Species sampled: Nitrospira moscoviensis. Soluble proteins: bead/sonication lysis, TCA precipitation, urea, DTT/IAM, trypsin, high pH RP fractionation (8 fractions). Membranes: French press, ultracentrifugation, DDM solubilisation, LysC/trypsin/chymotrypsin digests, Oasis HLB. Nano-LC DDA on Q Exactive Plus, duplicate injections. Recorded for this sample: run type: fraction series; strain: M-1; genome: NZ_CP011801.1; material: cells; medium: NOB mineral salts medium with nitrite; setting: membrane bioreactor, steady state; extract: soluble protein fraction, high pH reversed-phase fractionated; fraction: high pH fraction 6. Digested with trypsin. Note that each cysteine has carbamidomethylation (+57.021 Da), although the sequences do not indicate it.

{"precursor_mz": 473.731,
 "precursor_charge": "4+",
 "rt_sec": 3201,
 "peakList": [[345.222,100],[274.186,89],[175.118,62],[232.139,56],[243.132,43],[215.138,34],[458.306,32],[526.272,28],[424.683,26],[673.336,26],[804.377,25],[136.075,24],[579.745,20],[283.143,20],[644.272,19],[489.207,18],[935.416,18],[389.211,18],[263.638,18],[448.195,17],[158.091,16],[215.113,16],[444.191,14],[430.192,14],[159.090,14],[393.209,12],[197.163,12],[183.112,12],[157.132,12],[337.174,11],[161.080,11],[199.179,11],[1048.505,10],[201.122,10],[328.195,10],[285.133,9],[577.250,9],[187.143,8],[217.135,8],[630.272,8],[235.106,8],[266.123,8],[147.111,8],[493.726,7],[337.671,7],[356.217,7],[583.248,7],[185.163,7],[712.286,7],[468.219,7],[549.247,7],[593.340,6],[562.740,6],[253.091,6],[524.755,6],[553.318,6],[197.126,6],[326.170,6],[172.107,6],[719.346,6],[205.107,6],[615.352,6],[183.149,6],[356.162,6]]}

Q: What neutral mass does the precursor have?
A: Using (m/z − 1.00728) × 4, the mass is 1890.895 Da.

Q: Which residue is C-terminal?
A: It is arginine (R).

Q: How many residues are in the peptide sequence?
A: The peptide has 16 residues.

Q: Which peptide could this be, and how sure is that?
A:
#1 YFHQSSHVGDEFLLGR, probability 99%

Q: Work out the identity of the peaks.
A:
136.075,Imm-Y
158.091,y1-17
175.118,y1
215.113,y2-17
232.139,y2
283.143,a2
328.195,y3-17
345.222,y3
444.191,b7^2
448.195,b3
458.306,y4
493.726,b8^2
579.745,b10^2
644.272,b11^2
Looks chimeric with: KLELMMFHDVR (3+), giving y2 274.186, y3 389.211, y4 526.272, b5 615.352, y5 673.336, y6 804.377, y7 935.416, y8 1048.505